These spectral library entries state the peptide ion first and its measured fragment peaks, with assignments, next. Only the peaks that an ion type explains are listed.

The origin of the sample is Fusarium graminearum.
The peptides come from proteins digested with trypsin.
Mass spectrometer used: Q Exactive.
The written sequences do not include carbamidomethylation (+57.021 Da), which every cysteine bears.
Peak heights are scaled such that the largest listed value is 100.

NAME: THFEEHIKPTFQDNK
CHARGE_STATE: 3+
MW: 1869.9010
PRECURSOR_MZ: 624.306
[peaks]
(129.103 76) = y1-H2O|(130.086 11) = y1-NH3|(147.113 21) = y1|(211.119 10) = a2|(239.115 75) = b2|(244.130 13) = y2-NH3|(261.156 31) = y2|(376.184 12) = y3|(386.183 17) = b3|(391.167 26) = b6++|
(474.235 10) = PTFQ internal|(515.225 13) = b4|(543.219 29) = HFEE internal|(589.264 18) = PTFQD internal|(644.269 24) = b5|(651.311 14) = y5|(752.359 14) = y6|(753.337 12) = a6|(781.329 35) = b6|(816.909 34) = y13++|
(832.389 14) = y7-NH3|(849.413 100) = y7|(894.416 14) = b7|(977.511 31) = y8
//
Match confidence: confident, 99%

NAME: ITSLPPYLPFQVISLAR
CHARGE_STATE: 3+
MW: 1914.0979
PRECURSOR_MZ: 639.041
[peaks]
(136.076 19) = imm Y|(173.129 6) = SL-CO internal|(175.120 12) = y1|(183.149 5) = LP-CO internal|(187.144 10) = a2|(195.114 4) = PP internal|(197.129 11) = b2-H2O|(201.124 5) = SL internal|(211.145 4) = LP internal|(215.140 11) = b2|
(217.134 26) = PF-CO internal|(229.130 6) = y2-NH3|(233.129 9) = PY-CO internal|(245.129 14) = PF internal|(246.157 5) = y2|(261.124 22) = PY internal|(276.135 5) = FQ internal|(284.161 31) = b3-H2O|(302.171 7) = b3|(358.176 34) = PPY internal|
(359.240 8) = y3|(373.189 30) = PFQ internal|(397.245 7) = b4-H2O|(446.273 35) = y4|(471.262 41) = LPPY internal|(507.292 6) = y9-NH3++|(512.308 5) = b5|(515.809 9) = y9++|(559.358 62) = y5|(572.350 4) = y10++|
(572.849 5) = y10++ isotope|(609.360 5) = b6|(658.426 51) = y6|(744.428 8) = a7|(750.933 32) = y13++|(754.412 17) = b7-H2O|(769.459 12) = y7-NH3|(772.425 17) = b7|(786.486 56) = y7|(857.516 7) = a8|
(867.500 10) = b8-H2O|(885.512 8) = b8|(916.522 5) = y8-NH3|(933.555 27) = y8|(1013.583 7) = y9-NH3|(1030.608 100) = y9|(1143.692 7) = y10|(1144.693 8) = y10 isotope|(1306.750 6) = y11|(1403.821 11) = y12
//
Match confidence: confident, 99%

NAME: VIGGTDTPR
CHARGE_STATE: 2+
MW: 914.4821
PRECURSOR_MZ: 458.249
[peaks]
(70.066 17) = imm P|(72.082 45) = imm V|(74.061 2) = imm T|(86.097 100) = imm L/I|(88.040 3) = imm D|(143.118 3) = IG-CO internal|(171.113 4) = IG internal|(175.120 11) = y1|(185.165 69) = a2|(198.087 3) = GGT-H2O internal|
(213.160 12) = b2|(216.098 2) = GGT internal|(255.146 9) = y2-NH3|(272.172 3) = y2|(373.220 16) = y3|(488.247 2) = y4|(646.317 6) = y6|(685.328 4) = y7-H2O|(703.339 71) = y7|(816.423 4) = y8
//
Match confidence: confident, 99%

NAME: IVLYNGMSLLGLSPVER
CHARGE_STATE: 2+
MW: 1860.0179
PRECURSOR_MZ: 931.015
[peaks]
(136.076 14) = imm Y|(172.072 4) = NG internal|(175.120 19) = y1|(185.165 42) = a2|(213.160 86) = b2|(249.160 12) = LY-CO internal|(277.155 8) = LY internal|(278.115 5) = YN internal|(304.162 9) = y2|(326.244 31) = b3|
(335.136 10) = YNG internal|(391.197 8) = LYN internal|(483.256 8) = y4-NH3|(500.284 34) = y4|(570.291 3) = y5-NH3|(587.319 51) = y5|(643.342 6) = b6-NH3|(700.404 13) = y6|(757.423 100) = y7|(860.434 5) = b8-H2O|
(870.508 61) = y8|(878.455 4) = b8|(922.016 4) = p-H2O++|(983.593 32) = y9|(1070.624 65) = y10|(1201.665 19) = y11|(1258.687 62) = y12|(1355.706 11) = y13-NH3|(1372.729 67) = y13|(1535.792 33) = y14|
(1536.795 34) = y14 isotope|(1631.855 5) = y15-NH3|(1648.887 22) = y15
//
Match confidence: confident, 99%

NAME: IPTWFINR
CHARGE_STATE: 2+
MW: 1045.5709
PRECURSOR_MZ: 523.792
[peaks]
(74.061 5) = imm T|(86.097 94) = imm L/I|(87.056 3) = imm N|(112.088 2) = imm R-NH3|(120.081 9) = imm F|(158.093 2) = y1-NH3|(159.092 27) = imm W|(171.113 40) = PT-CO internal|(175.120 17) = y1|(181.097 7) = PT-H2O internal|
(183.150 22) = a2|(199.109 35) = PT internal|(211.145 16) = b2|(260.140 8) = TW-CO internal|(270.125 3) = TW-H2O internal|(272.136 6) = y2-NH3|(288.135 9) = TW internal|(289.163 8) = y2|(294.181 4) = b3-H2O|(312.193 3) = b3|
(359.689 11) = y5-NH3++|(368.199 5) = y5++|(402.247 20) = y3|(435.203 4) = TWF internal|(458.248 5) = y7-H2O++|(458.736 2) = y7-NH3++|(467.252 50) = y7++|(480.260 2) = b4-H2O|(532.258 3) = PTWF internal|(549.316 65) = y4|
(718.370 4) = y5-NH3|(735.395 100) = y5|(818.430 7) = y6-H2O|(836.443 98) = y6|(933.496 40) = y7
//
Match confidence: confident, 99%